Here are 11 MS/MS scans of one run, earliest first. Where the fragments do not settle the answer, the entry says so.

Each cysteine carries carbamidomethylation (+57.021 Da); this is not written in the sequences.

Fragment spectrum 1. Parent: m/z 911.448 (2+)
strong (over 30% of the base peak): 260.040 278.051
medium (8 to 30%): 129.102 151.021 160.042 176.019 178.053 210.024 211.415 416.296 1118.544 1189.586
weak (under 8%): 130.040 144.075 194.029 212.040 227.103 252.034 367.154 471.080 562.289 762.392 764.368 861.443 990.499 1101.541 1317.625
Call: TATTEQAQEVCGEIRK isolated at M+1
Estimated probability: 90%
Other contenders: nothing close
Share of listed intensity explained: 23%
Residues the ladder does not order: T1-E5, C11-E13, I14-K16
What each peak is:
129.102 y1-H2O
416.296 y3
762.392 y6
861.443 y7
990.499 y8
1101.541 y9-NH3
1118.544 y9
1189.586 y10
1317.625 y11

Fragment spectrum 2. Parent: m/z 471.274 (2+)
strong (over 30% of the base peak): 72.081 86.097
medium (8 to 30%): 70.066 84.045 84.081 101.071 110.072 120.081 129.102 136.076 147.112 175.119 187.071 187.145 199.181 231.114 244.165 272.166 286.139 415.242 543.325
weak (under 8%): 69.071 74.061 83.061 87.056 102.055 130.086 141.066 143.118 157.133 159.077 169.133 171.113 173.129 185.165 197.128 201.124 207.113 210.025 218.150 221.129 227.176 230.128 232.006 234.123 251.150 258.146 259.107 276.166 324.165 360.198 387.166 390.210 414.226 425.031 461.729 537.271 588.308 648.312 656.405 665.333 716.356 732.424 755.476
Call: GEVLPVATR
Estimated probability: 95%
Other contenders: nothing close
Share of listed intensity explained: 49%
Termini: one end was not made by the enzyme
Residues the ladder does not order: G1-E2, P5-A7
What each peak is:
70.066 P immonium
72.081 V immonium
74.061 T immonium
84.045 E-H2O immonium
86.097 L/I immonium
102.055 E immonium
143.118 internal VA-CO
159.077 a2
169.133 internal PV-CO
171.113 internal VA
175.119 y1
187.071 b2
197.128 internal PV
258.146 a3
272.166 y5²⁺
276.166 y2
286.139 b3
543.325 y5
656.405 y6
755.476 y7

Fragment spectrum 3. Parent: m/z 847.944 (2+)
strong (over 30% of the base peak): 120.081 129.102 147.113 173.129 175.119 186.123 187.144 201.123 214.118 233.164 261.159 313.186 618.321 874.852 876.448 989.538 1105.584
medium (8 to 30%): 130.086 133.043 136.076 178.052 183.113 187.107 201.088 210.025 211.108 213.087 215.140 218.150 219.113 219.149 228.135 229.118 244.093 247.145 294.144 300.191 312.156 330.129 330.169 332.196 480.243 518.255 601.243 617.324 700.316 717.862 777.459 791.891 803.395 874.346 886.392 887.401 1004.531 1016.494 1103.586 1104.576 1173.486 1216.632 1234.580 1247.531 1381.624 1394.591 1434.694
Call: LFAEETKPGLEGFEK
Estimated probability: 90%
Other contenders: nothing close
Share of listed intensity explained: 31%
Termini: one end was not made by the enzyme
Residues the ladder does not order: L1-F2, P8-E11, G12-E14
What each peak is:
120.081 F immonium
129.102 y1-H2O
130.086 y1-NH3
147.113 y1
233.164 a2
261.159 b2
330.129 internal AEE
332.196 b3
480.243 y4
717.862 y13²⁺
876.448 y8
1004.531 y9
1105.584 y10
1216.632 y11-H2O
1434.694 y13

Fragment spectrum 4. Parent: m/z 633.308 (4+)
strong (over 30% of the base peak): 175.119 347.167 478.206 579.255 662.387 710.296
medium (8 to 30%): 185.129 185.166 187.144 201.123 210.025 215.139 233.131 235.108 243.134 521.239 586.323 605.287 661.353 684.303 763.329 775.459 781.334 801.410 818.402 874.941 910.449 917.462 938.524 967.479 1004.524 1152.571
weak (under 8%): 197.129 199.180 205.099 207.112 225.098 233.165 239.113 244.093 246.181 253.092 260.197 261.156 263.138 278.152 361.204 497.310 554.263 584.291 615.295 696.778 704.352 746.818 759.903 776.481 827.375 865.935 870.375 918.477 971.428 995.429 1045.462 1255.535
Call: KLATTFIYVTHDQTEAMTMGDR isolated at M+1
Estimated probability: 99%
Other contenders: nothing close
Share of listed intensity explained: 57%
Residues the ladder does not order: K1-F6, T10-Q13, T14-E15, G20-D21
What each peak is:
175.119 y1
185.129 internal LA
201.123 internal VT
225.098 internal HD-CO
239.113 internal TH
244.093 internal DQ
253.092 internal HD
263.138 internal YV
347.167 y3
478.206 y4
497.310 b5-H2O
579.255 y5
662.387 b6
710.296 y6
746.818 y13²⁺
759.903 b13²⁺
763.329 y7-H2O
775.459 b7
781.334 y7
801.410 b14-H2O²⁺
865.935 b15-H2O²⁺
874.941 b15²⁺
910.449 b16²⁺
938.524 b8
967.479 b17-NH3²⁺

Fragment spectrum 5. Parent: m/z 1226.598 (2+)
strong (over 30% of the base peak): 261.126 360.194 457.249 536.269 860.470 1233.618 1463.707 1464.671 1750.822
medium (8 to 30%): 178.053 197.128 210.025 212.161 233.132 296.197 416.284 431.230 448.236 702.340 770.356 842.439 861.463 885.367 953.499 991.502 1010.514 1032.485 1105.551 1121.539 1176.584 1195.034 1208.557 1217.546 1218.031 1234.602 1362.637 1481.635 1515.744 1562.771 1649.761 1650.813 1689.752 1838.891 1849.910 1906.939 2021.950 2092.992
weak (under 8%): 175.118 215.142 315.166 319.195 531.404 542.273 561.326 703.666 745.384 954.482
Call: M[Oxidation]LVAN[Deamidated]GVTSVTEGANMPTTLEATK
Estimated probability: 98%
Other contenders: nothing close
Share of listed intensity explained: 59%
Residues the ladder does not order: M1-L2, T8-S9, A22-K24
What each peak is:
197.128 b2-CH4SO
233.132 a2
261.126 b2
296.197 b3-CH4SO
319.195 y3
360.194 b3
431.230 b4
448.236 y4
561.326 y5
702.340 b7
860.470 y8
991.502 y9
1105.551 y10
1176.584 y11
1233.618 y12
1362.637 y13
1463.707 y14
1562.771 y15
1689.752 b17
1750.822 y17
1849.910 y18
1906.939 y19
2021.950 y20
2092.992 y21

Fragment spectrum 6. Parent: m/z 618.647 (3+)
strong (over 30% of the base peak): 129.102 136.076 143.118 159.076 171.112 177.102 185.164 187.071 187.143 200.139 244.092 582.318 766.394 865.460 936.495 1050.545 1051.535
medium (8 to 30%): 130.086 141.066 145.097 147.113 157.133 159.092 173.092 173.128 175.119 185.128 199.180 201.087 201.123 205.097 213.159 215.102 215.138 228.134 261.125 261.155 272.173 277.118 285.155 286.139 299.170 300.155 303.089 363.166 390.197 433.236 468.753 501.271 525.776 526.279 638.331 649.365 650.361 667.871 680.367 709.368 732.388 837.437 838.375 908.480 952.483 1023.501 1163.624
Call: DAGFEAVINAVGAHSAAPR isolated at M+1
Estimated probability: 99%
Other contenders: nothing close
Share of listed intensity explained: 43%
Residues the ladder does not order: D1-A2, F4-V7, S15-A17
What each peak is:
159.076 a2
175.119 y1
187.071 b2
228.134 internal AVG
244.092 b3
272.173 y2
285.155 internal NAV
299.170 internal INA
300.155 internal EAV
433.236 y9²⁺
468.753 y10²⁺
501.271 y5
525.776 y11²⁺
526.279 y11²⁺ iso1
582.318 y12²⁺
638.331 y6
709.368 y7
766.394 y8
865.460 y9
936.495 y10
1050.545 y11
1163.624 y12

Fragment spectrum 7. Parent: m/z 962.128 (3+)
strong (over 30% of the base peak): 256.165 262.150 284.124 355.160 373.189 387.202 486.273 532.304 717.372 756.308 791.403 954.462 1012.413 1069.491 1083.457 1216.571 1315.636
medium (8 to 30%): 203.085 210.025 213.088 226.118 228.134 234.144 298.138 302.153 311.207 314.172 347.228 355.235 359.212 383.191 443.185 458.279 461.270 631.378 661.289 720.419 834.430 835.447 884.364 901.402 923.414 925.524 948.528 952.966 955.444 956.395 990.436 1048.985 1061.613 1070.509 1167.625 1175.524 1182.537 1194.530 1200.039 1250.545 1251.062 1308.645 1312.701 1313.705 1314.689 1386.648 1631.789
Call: AIAMVPQESQADQQAVFDYCVANISK isolated at M+1
Estimated probability: 85%
Other contenders: nothing close
Share of listed intensity explained: 42%
Residues the ladder does not order: A1-A3, P6-Q14, S25-K26
What each peak is:
234.144 y2
256.165 b3
302.153 internal AMV
347.228 y3
355.160 internal PQE
359.212 a4
387.202 b4
443.185 internal QADQ
458.279 a5
461.270 y4
486.273 b5
532.304 y5
631.378 y6
791.403 y7
954.462 y8
1069.491 y9
1216.571 y10
1315.636 y11
1386.648 y12

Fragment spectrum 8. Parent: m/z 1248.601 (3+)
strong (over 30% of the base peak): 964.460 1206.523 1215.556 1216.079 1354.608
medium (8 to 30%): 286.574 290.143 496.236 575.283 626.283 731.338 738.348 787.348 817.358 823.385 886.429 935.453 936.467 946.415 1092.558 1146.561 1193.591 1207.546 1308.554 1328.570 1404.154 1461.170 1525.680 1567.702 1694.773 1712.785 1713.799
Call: YGITGTTEIVYNPSYEQLFDEETKPELEGYEK isolated at M+1
Estimated probability: 90%
Other contenders: nothing close
Share of listed intensity explained: 54%
Residues the ladder does not order: Y1-E8, Y11-N12, P13-L18, F19-E22, P25-E28, G29-K32
What each peak is:
496.236 y4
575.283 b6-H2O
823.385 b8
936.467 b9
964.460 y8
1092.558 y9
1193.591 y10
1207.546 y20-NH3²⁺
1216.079 y20²⁺
1354.608 y22²⁺
1404.154 y23²⁺
1713.799 y14

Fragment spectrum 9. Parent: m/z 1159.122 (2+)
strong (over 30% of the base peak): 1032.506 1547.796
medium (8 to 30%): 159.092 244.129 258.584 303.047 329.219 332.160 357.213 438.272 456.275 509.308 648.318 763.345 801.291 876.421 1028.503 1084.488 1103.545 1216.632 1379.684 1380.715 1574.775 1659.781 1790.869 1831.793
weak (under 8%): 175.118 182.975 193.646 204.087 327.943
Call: SVGIVANQPAYLAGVLDIDASDK isolated at M+1
Estimated probability: 70%
Other contenders: SVGIVAN[Deamidated]QPAYLAGVLDIDASDK (15%)
A deamidated peptide is hard to tell from a heavier isotope of the unmodified one.
What each peak is under the best match:
244.129 b3
329.219 a4
332.160 internal PAY
357.213 b4
438.272 b5-H2O
456.275 b5
509.308 b6-H2O
648.318 y6
763.345 y7
876.421 y8
1032.506 y10
1103.545 y11
1216.632 y12
1379.684 y13
1547.796 y15

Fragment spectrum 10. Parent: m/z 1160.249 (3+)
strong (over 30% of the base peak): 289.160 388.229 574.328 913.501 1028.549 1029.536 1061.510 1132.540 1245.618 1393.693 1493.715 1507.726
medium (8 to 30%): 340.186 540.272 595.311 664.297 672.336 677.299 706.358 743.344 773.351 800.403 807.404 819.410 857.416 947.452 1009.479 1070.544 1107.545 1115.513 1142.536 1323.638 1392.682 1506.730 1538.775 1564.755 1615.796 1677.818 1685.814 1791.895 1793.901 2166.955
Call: KPAQDLFIDPLEGNFDGLNFLANQNMSVVNR isolated at M+2
Estimated probability: 55%
Other contenders: KPAQDLFIDPLEGNFDGLN[Deamidated]FLANQNMSVVNR isolated at M+1 (35%)
A deamidated peptide is hard to tell from a heavier isotope of the unmodified one.
What each peak is under the best match:
289.160 y2
340.186 internal PLE
388.229 y3
540.272 b5
574.328 y5
672.336 internal PAQDLF
819.410 y7
913.501 b8
947.452 y8
1028.549 b9
1061.510 y9
1107.545 b20-H2O²⁺
1115.513 y10-NH3
1132.540 y10
1245.618 y11
1392.682 y12
1393.693 y12 iso1
1506.730 y13
1507.726 y13 iso1
1538.775 b14
1685.814 b15
1791.895 y16

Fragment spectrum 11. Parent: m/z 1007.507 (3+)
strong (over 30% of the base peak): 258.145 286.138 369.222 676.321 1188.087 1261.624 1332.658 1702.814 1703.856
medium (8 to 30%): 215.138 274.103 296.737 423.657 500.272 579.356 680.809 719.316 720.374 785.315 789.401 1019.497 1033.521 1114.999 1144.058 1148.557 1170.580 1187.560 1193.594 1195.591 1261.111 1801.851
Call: N[Deamidated]GLITPVFCGSAVNQQALDMLLFNMHK isolated at M+1
Estimated probability: 55%
Other contenders: DGLITPVFCGSAVNQQALDMLLFNMHK isolated at M+1 (30%); DGLITPVFCGSAVNLQALDM[Oxidation]LLFNMHK (5%)
What each peak is under the best match:
215.138 internal IT
258.145 a3
286.138 b3
500.272 b5
676.321 y5
789.401 y6
1033.521 y8
1148.557 y9
1261.624 y10
1332.658 y11
1702.814 y14

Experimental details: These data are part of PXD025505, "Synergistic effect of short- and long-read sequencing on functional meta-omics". Conditions of this sample: organism: human gut metagenome; material: feces; clinical group: healthy; extract: protein fraction from sequential DNA/RNA/protein extraction, in-gel tryptic digest. Digestion of the proteins employed trypsin. Acquisition instrument: Q Exactive HF.